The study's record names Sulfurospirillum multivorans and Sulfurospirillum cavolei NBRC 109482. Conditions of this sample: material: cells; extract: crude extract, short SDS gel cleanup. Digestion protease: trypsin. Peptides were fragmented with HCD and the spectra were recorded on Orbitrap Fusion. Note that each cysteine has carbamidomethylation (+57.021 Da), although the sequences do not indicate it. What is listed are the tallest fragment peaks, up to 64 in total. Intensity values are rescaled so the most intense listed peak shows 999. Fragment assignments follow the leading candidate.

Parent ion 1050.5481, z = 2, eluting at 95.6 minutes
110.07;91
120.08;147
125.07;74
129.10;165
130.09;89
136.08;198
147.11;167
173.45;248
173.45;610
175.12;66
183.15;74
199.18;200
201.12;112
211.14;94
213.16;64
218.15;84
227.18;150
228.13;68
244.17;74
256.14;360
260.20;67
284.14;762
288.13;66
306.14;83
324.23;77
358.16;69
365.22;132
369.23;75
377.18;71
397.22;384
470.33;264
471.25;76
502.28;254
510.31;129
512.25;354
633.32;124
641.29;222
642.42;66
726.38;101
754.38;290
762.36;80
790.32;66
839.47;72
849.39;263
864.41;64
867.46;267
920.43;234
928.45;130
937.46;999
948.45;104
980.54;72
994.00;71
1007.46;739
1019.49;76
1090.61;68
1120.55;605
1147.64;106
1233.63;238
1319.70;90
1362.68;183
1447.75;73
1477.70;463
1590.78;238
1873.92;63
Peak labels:
m/z 110.07: Imm-H
m/z 120.08: Imm-F
m/z 129.10: y(1)-H2O
m/z 130.09: y(1)-NH3
m/z 147.11: y(1)
m/z 183.15: int LP-CO
m/z 199.18: a(2)
m/z 201.12: y(2)-NH3
m/z 211.14: int LP
m/z 218.15: y(2)
m/z 227.18: b(2)
m/z 256.14: int PW-CO
m/z 284.14: int PW
m/z 324.23: b(3)
m/z 358.16: int IDE
m/z 365.22: y(3)
m/z 397.22: int LPW
m/z 471.25: int IDEL
m/z 502.28: y(4)
m/z 510.31: b(4)
m/z 512.25: int PWID
m/z 633.32: y(5)
m/z 641.29: int PWIDE
m/z 754.38: int PWIDEL
m/z 762.36: y(6)
m/z 839.47: a(7)
m/z 849.39: y(7)
m/z 867.46: b(7)
m/z 920.43: y(8)
m/z 928.45: y(16)-H2O^2+
m/z 937.46: y(16)^2+
m/z 980.54: b(8)
m/z 994.00: y(17)^2+
m/z 1007.46: y(9)
m/z 1120.55: y(10)
m/z 1233.63: y(11)
m/z 1362.68: y(12)
m/z 1477.70: y(13)
m/z 1590.78: y(14)
m/z 1873.92: y(16)
Top candidate: LLPWIDELLSASEMHFAK (confidence 99%)
Mods: none; Calculated monoisotopic mass: 2099.0761 Da; Error: +2.6 ppm; Matched intensity: 77%; Bonds covered: 17 of 17; Stretches of unproven order: none